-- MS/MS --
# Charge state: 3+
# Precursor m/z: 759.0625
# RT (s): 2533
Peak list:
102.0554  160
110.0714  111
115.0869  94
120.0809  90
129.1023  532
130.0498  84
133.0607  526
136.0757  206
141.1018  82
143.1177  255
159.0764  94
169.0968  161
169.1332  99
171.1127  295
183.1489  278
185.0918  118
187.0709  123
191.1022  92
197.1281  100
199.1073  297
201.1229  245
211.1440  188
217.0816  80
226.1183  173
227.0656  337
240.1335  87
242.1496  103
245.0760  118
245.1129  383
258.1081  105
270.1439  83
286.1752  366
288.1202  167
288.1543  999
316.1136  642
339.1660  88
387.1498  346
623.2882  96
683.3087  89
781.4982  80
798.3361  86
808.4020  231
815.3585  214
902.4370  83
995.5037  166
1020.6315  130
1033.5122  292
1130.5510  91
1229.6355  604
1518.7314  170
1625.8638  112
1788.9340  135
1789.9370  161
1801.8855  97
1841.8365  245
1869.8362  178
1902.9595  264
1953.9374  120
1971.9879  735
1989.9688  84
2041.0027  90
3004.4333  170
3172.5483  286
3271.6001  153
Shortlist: {"VAAANIDDKRQVVSASYNSPIG": "90%"}
Formula: C97H159N29O34
Precursor error: +2.3 ppm
Intensity explained: 21%
Backbone bonds with an ion: 6 of 21
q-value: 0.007
Observed mass: 2274.166 Da
Order not shown by the fragments: V1-A2, A4-S16, P20-G22
Assigned peaks: b19-H2O 1971.99 | y3 286.18 | b2 171.11 | b18 1902.96 | a2 143.12 | imm Y 136.08 | b19 2+ 995.50 | b17 M+1 1789.94 | b17 1788.93 | b16 1625.86 | b3 242.15 | b19 1989.97

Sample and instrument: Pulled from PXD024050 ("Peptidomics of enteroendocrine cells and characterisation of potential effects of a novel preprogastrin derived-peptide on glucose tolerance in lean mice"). Sample from Mus musculus. No enzymatic digestion preceded the measurement of these peptides. Mass spectrometer used: Q Exactive.